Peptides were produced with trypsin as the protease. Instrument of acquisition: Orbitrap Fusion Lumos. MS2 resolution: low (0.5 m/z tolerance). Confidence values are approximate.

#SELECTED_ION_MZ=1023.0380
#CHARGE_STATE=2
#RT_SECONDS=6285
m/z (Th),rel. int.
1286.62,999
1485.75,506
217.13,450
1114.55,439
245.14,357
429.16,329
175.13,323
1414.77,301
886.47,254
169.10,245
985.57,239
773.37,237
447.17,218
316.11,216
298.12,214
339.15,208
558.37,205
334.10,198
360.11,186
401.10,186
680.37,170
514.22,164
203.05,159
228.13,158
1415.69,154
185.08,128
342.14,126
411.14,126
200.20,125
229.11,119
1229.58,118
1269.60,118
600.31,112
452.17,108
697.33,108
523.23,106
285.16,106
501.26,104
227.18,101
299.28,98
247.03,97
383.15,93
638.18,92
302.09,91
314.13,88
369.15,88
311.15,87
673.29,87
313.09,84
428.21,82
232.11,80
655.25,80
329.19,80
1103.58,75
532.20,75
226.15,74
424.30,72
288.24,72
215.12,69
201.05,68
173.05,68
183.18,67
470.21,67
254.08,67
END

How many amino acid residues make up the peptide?
The peptide is 20 residues long.

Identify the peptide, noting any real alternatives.
LMDSIAKGDEVLTNGGLVGR
Confidence: 99%

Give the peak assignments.
y1 (175.13); y2-17 (215.12); a2 (217.13); b2-18 (227.18); y2 (232.11); b2 (245.14); y3-18 (313.09); y3-17 (314.13); b3-18 (342.14); b3 (360.11); b4-18 (429.16); b4 (447.17); y5 (501.26); a5 (532.20); y6 (558.37); y7-17 (655.25); y8 (773.37); y9 (886.47); y10 (985.57); y11 (1114.55); y12 (1229.58); y13-17 (1269.60); y13 (1286.62); y14 (1414.77); y14 isotope (1415.69); y15 (1485.75)

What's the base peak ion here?
The ion observed at m/z 1286.62 is y13. It represents the last 13 residues (GDEVLTNGGLVGR), charge 1+.

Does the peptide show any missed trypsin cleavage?
After K7; 1 in total.

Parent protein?
Sec translocon accessory complex subunit YajC (yajC, P0ADZ9), residues 52 to 71.

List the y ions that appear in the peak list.
y1, y2, y5, y6, y8, y9, y10, y11, y12, y13, y14 and y15.